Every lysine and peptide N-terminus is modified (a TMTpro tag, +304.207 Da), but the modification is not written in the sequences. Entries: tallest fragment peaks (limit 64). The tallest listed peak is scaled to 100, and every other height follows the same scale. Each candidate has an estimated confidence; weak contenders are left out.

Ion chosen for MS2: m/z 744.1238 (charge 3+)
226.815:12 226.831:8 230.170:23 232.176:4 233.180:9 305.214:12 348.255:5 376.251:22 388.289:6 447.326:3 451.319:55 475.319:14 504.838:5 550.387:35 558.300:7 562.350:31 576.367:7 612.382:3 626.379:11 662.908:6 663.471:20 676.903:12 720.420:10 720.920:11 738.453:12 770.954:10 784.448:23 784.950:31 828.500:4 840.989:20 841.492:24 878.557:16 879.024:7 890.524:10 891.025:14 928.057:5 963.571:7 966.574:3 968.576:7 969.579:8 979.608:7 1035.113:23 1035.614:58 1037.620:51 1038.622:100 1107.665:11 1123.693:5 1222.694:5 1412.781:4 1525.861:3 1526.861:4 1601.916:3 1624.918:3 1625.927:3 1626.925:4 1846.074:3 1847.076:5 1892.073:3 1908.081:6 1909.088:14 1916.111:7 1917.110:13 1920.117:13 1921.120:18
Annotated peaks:
ion	m/z
y1 +K	451.32
y2 +V	550.39
y3 +I	663.47
y5 +SQ	878.56
y6 +T	979.61
y7 +Q	1107.67
y8 +D	1222.69
y11^2+ +VTK	928.06
b1 +A	376.25
b2 +V	475.32
b3 +T	576.37
b4^2+ +K	504.84
b5 +D	1123.69
b5^2+	562.35
b6^2+ +Q	626.38
b7^2+ +T	676.90
b8^2+ +S	720.42
b9^2+ +Q	784.45
b10^2+ +I	840.99
b11^2+ +V	890.52
a1	348.26
a2	447.33
precursor-17^3+	738.45
cleaved tag	305.21
b8^2+ 13C	720.92
b9^2+ 13C	784.95
b10^2+ 13C	841.49
b11^2+ 13C	891.03
Candidate: AVTKDQTSQIVK
Conf.: 0.99
Not ruled out: -
Modifications: only the fixed ones; Molecular formula: C80[13C]21H175N19[15N]6O29; Calculated monoisotopic mass: 2229.3514 Da; Explained intensity: 49%; Bond coverage: 11 of 11; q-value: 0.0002; Source protein: Small ribosomal subunit protein uS15 (rpsO, Q6MMS3); Residues: 2-13; Organism: Bdellovibrio bacteriovorus; Order taken from the database: none

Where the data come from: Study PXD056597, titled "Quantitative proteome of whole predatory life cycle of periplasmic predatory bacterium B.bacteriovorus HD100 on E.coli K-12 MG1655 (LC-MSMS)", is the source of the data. The sample was obtained from Bdellovibrio bacteriovorus HD100. Sample details: strain: HD100 and K-12 MG1655; material: cell pellet; genotype: wild type; medium: Ca/HEPES buffer. The digest was prepared with trypsin. Data were collected on Orbitrap Fusion Lumos.